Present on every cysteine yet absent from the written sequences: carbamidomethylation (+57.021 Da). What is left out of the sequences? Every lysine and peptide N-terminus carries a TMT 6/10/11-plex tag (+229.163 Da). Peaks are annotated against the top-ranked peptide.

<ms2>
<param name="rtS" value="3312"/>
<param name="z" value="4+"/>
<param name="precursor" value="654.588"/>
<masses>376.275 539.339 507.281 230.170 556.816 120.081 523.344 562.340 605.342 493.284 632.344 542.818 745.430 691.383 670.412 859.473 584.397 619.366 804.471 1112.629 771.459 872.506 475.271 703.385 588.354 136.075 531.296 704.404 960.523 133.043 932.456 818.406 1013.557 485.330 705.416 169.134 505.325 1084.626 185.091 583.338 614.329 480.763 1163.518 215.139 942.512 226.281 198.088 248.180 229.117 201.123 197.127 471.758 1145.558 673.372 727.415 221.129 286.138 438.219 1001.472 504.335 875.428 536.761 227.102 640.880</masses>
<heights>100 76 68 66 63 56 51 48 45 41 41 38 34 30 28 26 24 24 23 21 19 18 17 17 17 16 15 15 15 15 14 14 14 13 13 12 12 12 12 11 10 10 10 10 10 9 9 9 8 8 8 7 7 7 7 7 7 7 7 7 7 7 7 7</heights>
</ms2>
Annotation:
376.275,y1
505.325,y2
562.340,y3
691.383,y4
804.471,y5
475.271,b3
588.354,b4
703.385,b5
818.406,b6
875.428,b7
932.456,b8
1163.518,b10
673.372,y4-H2O
120.081,immonium F
133.043,immonium C(cam)
230.170,cleaved tag
Peptide matches: {"SASLDN(deam)GGCALTTFSVLEGEK": "almost certain"}
PTMs: deamidation on N6
Molecular formula: C106[13C]8H185N25[15N]2O40S
Calculated mass: 2614.3202 Da
Share of listed intensity explained: 33%
Bond coverage: 12 of 20
Protein match: Sterol O-acyltransferase 1 (SOAT1, P35610)
Protein positions: 84-104

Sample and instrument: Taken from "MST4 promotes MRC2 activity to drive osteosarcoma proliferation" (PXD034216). The sample comes from Homo sapiens. The digesting enzyme was trypsin. Fragmentation: HCD; instrument: Orbitrap Fusion.